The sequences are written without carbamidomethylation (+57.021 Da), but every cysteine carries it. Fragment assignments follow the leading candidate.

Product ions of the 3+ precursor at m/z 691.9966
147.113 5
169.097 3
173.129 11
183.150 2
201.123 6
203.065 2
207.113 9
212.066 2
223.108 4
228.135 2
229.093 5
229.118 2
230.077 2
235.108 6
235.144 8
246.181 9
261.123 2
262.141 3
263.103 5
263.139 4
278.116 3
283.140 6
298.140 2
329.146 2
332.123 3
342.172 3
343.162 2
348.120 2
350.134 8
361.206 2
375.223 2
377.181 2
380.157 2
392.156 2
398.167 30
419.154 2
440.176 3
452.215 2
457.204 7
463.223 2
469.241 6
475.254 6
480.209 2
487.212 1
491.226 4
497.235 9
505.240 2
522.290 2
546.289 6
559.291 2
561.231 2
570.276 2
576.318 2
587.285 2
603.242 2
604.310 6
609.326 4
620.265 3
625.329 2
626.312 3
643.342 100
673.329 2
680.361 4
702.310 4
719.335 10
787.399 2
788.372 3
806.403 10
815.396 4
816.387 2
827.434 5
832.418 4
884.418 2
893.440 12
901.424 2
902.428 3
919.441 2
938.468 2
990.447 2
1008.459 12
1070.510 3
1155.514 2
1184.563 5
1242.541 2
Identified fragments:
147.113,y1
246.181,y2
361.206,y3
475.254,y4
546.289,y5
643.342,y6
806.403,y7
893.440,y8
1008.459,y9
1155.514,y10
263.139,b2
377.181,b3
491.226,b4
604.310,b5
719.335,b6
832.418,b7
919.441,b8
625.329,y6-H2O
626.312,y6-NH3
990.447,y9-H2O
587.285,b5-NH3
702.310,b6-NH3
815.396,b7-NH3
902.428,b8-NH3
235.144,a2
576.318,a5
169.097,internal PA
173.129,internal IS-CO
201.123,internal IS
203.065,internal DS
207.113,internal SF-CO
228.135,internal NL
229.093,internal NN
229.118,internal LD
230.077,internal ND
235.108,internal SF
261.123,internal YP
263.103,internal FD
278.116,internal YN
283.140,internal PAN
329.146,internal NDV
332.123,internal SFD-H2O
343.162,internal NLD
350.134,internal SFD
392.156,internal YNN
398.167,internal PAND
457.204,internal NNLD
497.235,internal PANDV
505.240,internal YNNL
Call: VYNNLDISFDSYPANDVK, 99%
PTMs: none; Monoisotopic mass: 2072.9691 Da; Error: -0.5 ppm; Explained intensity: 80%; Cleavages seen: 16 of 17; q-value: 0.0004; Species: Verticillium dahliae; Order not fixed by the main ion series: V1-Y2

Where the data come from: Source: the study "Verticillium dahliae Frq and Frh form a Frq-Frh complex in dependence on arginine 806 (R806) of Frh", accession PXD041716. Sampled organism(s): Verticillium dahliae JR2. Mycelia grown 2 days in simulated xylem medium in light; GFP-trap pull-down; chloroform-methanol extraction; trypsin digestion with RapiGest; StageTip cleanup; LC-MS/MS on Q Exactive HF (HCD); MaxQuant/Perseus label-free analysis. Sample details: strain: JR2; material: mycelium; medium: simulated xylem medium; time: 2 days; extract: GFP pull-down eluate. The proteins were cleaved with trypsin. Spectra from Q Exactive HF. The peak lists were processed by MaxQuant, which moves fragments of known charge to their 1+ m/z.